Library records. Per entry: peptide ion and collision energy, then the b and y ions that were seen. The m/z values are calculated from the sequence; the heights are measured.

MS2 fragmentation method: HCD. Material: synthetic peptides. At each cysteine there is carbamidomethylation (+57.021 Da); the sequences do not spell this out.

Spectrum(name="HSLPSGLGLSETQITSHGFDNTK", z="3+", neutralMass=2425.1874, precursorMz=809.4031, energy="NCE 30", peakList=[
    (225.098, 100.0, "b2"),
    (1045.013, 98.6, "y20^2+"),
    (338.182, 71.5, "b3"),
    (1006.459, 68.8, "y9"),
    (1101.556, 54.1, "y21^2+"),
    (905.411, 41.2, "y8"),
    (681.320, 38.9, "y6"),
    (1119.543, 36.7, "y10"),
    (749.394, 30.4, "b8"),
    (147.113, 27.7, "y1"),
    (692.373, 27.3, "b7"),
    (818.379, 25.2, "y7"),
    (862.478, 22.2, "b9"),
    (362.203, 20.3, "y3"),
    (1307.659, 19.3, "b13"),
    (1145.072, 19.1, "y22^2+"),
    (674.828, 18.1, "y12^2+"),
    (1247.601, 14.6, "y11"),
    (624.299, 14.2, "y5"),
    (624.304, 14.2, "y11^2+"),
    (431.743, 14.0, "b9^2+"),
    (1348.649, 14.0, "y12"),
    (1564.724, 13.4, "y14"),
    (477.230, 13.0, "y4"),
    (560.275, 12.8, "y10^2+"),
    (867.918, 12.7, "y16^2+"),
    (1078.553, 12.6, "b11"),
    (782.866, 11.4, "y14^2+"),
    (409.693, 10.0, "y7^2+"),
    (475.259, 10.0, "b10^2+"),
    (579.289, 9.4, "b6"),
    (248.160, 9.3, "y2"),
    (590.304, 7.6, "b12^2+")
])

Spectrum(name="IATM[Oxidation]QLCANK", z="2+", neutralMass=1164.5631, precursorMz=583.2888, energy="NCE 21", peakList=[
    (491.228, 100.0, "y8^2+"),
    (981.449, 36.8, "y8"),
    (492.223, 29.9, "y4"),
    (561.270, 27.4, "b5"),
    (185.128, 23.1, "b2"),
    (526.747, 22.0, "y9^2+"),
    (261.156, 18.5, "y2"),
    (733.366, 17.7, "y6"),
    (880.402, 13.2, "y7"),
    (905.422, 12.0, "b8")
])

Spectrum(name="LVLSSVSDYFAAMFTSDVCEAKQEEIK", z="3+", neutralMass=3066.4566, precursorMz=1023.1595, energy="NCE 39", peakList=[
    (213.160, 100.0, "b2"),
    (774.436, 18.9, "y6"),
    (845.473, 15.7, "y7"),
    (1134.546, 14.4, "y9"),
    (1536.721, 14.3, "y13"),
    (646.341, 13.9, "y5"),
    (260.197, 12.2, "y2"),
    (1233.614, 12.0, "y10"),
    (326.244, 11.8, "b3"),
    (147.113, 11.3, "y1"),
    (1683.789, 10.3, "y14"),
    (1435.673, 9.0, "y12"),
    (518.282, 8.9, "y4"),
    (974.515, 8.3, "y8"),
    (1348.641, 7.1, "y11"),
    (1814.830, 4.9, "y15"),
    (413.276, 4.6, "b4"),
    (1885.867, 3.8, "y16"),
    (389.239, 3.7, "y3"),
    (718.340, 2.8, "y12^2+"),
    (768.864, 2.4, "y13^2+"),
    (964.499, 2.3, "b9"),
    (842.398, 2.2, "y14^2+"),
    (943.437, 1.9, "y16^2+")
])

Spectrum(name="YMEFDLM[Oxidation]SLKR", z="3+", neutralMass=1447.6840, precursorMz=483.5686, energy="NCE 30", peakList=[
    (577.797, 100.0, "y9^2+"),
    (513.276, 73.6, "y8^2+"),
    (643.318, 58.7, "y10^2+"),
    (503.330, 47.8, "y4"),
    (382.228, 33.9, "y6^2+"),
    (878.476, 33.5, "y7"),
    (650.365, 32.1, "y5"),
    (439.742, 31.2, "y7^2+"),
    (295.111, 24.6, "b2"),
    (175.119, 24.2, "y1"),
    (763.449, 21.3, "y6"),
    (1025.545, 20.1, "y8"),
    (303.214, 12.6, "y2"),
    (325.686, 7.4, "y5^2+"),
    (416.298, 6.6, "y3"),
    (424.154, 5.7, "b3"),
    (1154.587, 3.5, "y9"),
    (252.169, 1.2, "y4^2+")
])

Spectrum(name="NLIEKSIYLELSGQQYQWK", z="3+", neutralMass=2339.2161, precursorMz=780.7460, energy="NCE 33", peakList=[
    (1024.485, 100.0, "y8"),
    (937.453, 85.2, "y7"),
    (228.134, 74.8, "b2"),
    (333.192, 72.5, "y2"),
    (624.314, 56.3, "y4"),
    (752.373, 47.5, "y5"),
    (147.113, 46.6, "y1"),
    (961.535, 42.9, "b8"),
    (341.218, 42.0, "b3"),
    (1137.569, 38.0, "y9"),
    (461.251, 30.6, "y3"),
    (470.261, 21.1, "b4"),
    (880.431, 20.5, "y6"),
    (1074.619, 16.7, "b9"),
    (1266.611, 13.0, "y10"),
    (798.472, 11.5, "b7"),
    (685.388, 11.3, "b6"),
    (598.356, 9.1, "b5"),
    (481.271, 7.5, "b8^2+"),
    (602.335, 7.3, "b10^2+")
])

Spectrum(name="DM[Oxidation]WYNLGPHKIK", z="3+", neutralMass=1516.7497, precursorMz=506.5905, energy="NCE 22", peakList=[
    (628.351, 100.0, "y10^2+"),
    (535.311, 29.6, "y9^2+"),
    (263.070, 26.4, "b2"),
    (453.780, 7.2, "y8^2+"),
    (679.425, 4.0, "y6"),
    (449.149, 3.7, "b3"),
    (340.216, 3.5, "y6^2+"),
    (622.404, 2.4, "y5"),
    (396.758, 2.3, "y7^2+"),
    (906.552, 2.0, "y8"),
    (147.113, 1.7, "y1"),
    (726.255, 1.7, "b5"),
    (311.705, 1.3, "y5^2+"),
    (686.329, 1.2, "b11^2+"),
    (792.509, 1.1, "y7"),
    (260.197, 0.9, "y2"),
    (612.212, 0.8, "b4"),
    (701.869, 0.5, "y11^2+"),
    (388.292, 0.4, "y3"),
    (629.787, 0.4, "b10^2+"),
    (839.339, 0.3, "b6")
])